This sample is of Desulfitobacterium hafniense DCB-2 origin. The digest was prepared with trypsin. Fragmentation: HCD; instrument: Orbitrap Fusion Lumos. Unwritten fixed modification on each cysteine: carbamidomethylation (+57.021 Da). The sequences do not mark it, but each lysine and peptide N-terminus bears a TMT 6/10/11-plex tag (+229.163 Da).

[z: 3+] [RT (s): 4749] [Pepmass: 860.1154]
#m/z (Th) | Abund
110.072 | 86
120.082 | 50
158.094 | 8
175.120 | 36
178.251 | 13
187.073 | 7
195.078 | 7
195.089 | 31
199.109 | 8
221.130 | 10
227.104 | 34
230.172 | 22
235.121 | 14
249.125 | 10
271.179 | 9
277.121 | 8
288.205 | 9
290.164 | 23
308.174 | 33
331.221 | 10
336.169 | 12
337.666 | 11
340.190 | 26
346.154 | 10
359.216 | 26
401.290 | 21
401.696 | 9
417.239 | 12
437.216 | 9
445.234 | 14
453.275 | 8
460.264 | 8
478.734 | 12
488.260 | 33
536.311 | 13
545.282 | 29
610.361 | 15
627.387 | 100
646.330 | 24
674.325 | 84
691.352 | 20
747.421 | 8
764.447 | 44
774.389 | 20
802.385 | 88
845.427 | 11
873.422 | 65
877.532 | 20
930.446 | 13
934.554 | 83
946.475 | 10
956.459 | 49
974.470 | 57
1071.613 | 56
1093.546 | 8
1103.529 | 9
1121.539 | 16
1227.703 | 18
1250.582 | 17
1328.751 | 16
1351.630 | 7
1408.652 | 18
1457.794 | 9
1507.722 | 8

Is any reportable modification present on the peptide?
None to report.

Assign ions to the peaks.
  175.120 y1 +R
  288.205 y2 +I
  401.290 y3 +I
  627.387 y5 +PE
  764.447 y6 +H
  877.532 y7 +L
  934.554 y8 +G
  1071.613 y9 +H
  536.311 y9++
  1227.703 y11 +GV
  1328.751 y12 +T
  1457.794 y13 +E
  359.216 b1 +E
  488.260 b2 +E
  545.282 b3 +G
  674.325 b4 +E
  802.385 b5 +Q
  873.422 b6 +A
  974.470 b7 +T
  1121.539 b8 +F
  1250.582 b9 +E
  1351.630 b10 +T
  1408.652 b11 +G
  1507.722 b12 +V
  158.094 y1-NH3
  271.179 y2-NH3
  610.361 y5-NH3
  747.421 y6-NH3
  956.459 b7-H2O
  1103.529 b8-H2O
  331.221 a1
  460.264 a2
  646.330 a4
  774.389 a5
  845.427 a6
  946.475 a7
  1093.546 a8
  187.073 internal-EG
  195.089 internal-HG
  199.109 internal-PE-CO
  221.130 internal-TF-CO
  227.104 internal-PE
  235.121 internal-HP
  249.125 internal-TF
  277.121 internal-FE
  308.174 internal-HGL
  340.190 internal-PEI
  445.234 internal-HGLH
  453.275 internal-PEII
  110.072 imm. H
  120.082 imm. F
  230.172 intact tag

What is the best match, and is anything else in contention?
1. EEGEQATFETGVHGLHPEIIR (0.99)